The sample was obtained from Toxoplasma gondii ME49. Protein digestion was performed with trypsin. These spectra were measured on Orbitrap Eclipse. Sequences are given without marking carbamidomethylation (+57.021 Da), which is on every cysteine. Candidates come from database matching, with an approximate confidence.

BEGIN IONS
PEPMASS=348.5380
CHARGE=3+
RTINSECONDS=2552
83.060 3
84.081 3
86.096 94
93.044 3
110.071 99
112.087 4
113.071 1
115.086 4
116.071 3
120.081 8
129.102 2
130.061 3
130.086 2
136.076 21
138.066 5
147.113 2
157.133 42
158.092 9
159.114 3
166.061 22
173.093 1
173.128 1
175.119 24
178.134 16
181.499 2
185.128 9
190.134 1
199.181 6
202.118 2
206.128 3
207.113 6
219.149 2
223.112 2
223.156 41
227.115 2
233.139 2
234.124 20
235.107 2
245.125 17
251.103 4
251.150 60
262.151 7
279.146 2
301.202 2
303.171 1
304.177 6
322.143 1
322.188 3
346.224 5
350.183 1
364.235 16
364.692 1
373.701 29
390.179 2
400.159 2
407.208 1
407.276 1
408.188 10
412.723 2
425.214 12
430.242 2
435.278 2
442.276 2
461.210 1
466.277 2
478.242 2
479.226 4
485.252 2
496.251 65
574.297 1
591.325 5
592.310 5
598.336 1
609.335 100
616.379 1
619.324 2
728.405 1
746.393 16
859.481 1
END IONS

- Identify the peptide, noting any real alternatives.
  - ALLHLAYSR [almost certain, 99%]

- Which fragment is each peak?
  - 86.096: L/I immonium
- 110.071: H immonium
- 112.087: R-NH3 immonium
- 136.076: Y immonium
- 157.133: a2+
- 158.092: y1-NH3+
- 175.119: y1+
- 185.128: b2+
- 207.113: int. AY-CO
- 223.156: int. LH-CO
- 235.107: int. AY
- 245.125: y2-NH3+
- 251.103: int. YS
- 251.150: int. LH
- 262.151: y2+
- 322.143: int. AYS
- 322.188: int. HLA
- 364.235: int. LLH
- 364.692: y6-H2O++
- 373.701: y6++
- 407.208: y3-H2O+
- 408.188: y3-NH3+
- 425.214: y3+
- 430.242: y7++
- 478.242: y4-H2O+
- 479.226: y4-NH3+
- 485.252: int. HLAY
- 496.251: y4+
- 591.325: y5-H2O+
- 592.310: y5-NH3+
- 609.335: y5+
- 746.393: y6+
- 859.481: y7+